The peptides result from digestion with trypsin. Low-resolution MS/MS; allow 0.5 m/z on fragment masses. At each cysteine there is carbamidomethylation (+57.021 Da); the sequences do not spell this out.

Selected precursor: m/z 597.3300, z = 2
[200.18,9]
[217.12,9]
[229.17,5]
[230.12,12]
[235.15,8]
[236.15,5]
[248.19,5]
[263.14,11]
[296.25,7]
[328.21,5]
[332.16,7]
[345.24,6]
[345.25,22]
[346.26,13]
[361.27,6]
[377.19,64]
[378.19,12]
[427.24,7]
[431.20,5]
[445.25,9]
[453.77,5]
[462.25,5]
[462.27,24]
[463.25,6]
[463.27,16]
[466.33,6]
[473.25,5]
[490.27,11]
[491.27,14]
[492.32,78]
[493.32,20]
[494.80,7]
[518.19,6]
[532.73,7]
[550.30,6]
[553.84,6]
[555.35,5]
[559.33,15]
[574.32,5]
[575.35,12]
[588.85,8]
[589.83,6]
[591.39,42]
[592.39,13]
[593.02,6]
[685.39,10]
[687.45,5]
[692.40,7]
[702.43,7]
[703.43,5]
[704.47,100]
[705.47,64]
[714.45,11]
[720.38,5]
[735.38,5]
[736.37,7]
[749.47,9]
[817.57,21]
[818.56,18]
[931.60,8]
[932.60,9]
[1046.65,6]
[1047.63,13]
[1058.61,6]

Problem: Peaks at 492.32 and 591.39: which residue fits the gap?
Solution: Gap: 99.07 | Match: valine (V) | Residue mass: 99.07

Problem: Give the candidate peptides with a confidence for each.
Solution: FDNIIVFPTK, 99%

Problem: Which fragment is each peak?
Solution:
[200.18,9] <none>
[217.12,9] <none>
[229.17,5] <none>
[230.12,12] <y2-H2O>
[235.15,8] <a2>
[236.15,5] <none>
[248.19,5] <y2>
[263.14,11] <b2>
[296.25,7] <y5^2>
[328.21,5] <y3-NH3>
[332.16,7] <none>
[345.24,6] <none>
[345.25,22] <y3>
[346.26,13] <none>
[361.27,6] <none>
[377.19,64] <b3>
[378.19,12] <b3 M+1>
[427.24,7] <none>
[431.20,5] <none>
[445.25,9] <none>
[453.77,5] <none>
[462.25,5] <none>
[462.27,24] <a4>
[463.25,6] <none>
[463.27,16] <none>
[466.33,6] <y8^2>
[473.25,5] <b4-NH3>
[490.27,11] <b4>
[491.27,14] <none>
[492.32,78] <y4>
[493.32,20] <y4 M+1>
[494.80,7] <none>
[518.19,6] <none>
[532.73,7] <none>
[550.30,6] <none>
[553.84,6] <none>
[555.35,5] <none>
[559.33,15] <none>
[574.32,5] <y5-NH3>
[575.35,12] <a5>
[588.85,8] <none>
[589.83,6] <none>
[591.39,42] <y5>
[592.39,13] <y5 M+1>
[593.02,6] <none>
[685.39,10] <b6-NH3>
[687.45,5] <y6-NH3>
[692.40,7] <none>
[702.43,7] <b6>
[703.43,5] <none>
[704.47,100] <y6>
[705.47,64] <none>
[714.45,11] <none>
[720.38,5] <none>
[735.38,5] <none>
[736.37,7] <none>
[749.47,9] <none>
[817.57,21] <y7>
[818.56,18] <none>
[931.60,8] <y8>
[932.60,9] <none>
[1046.65,6] <y9>
[1047.63,13] <b9>
[1058.61,6] <none>

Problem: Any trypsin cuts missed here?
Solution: There are none.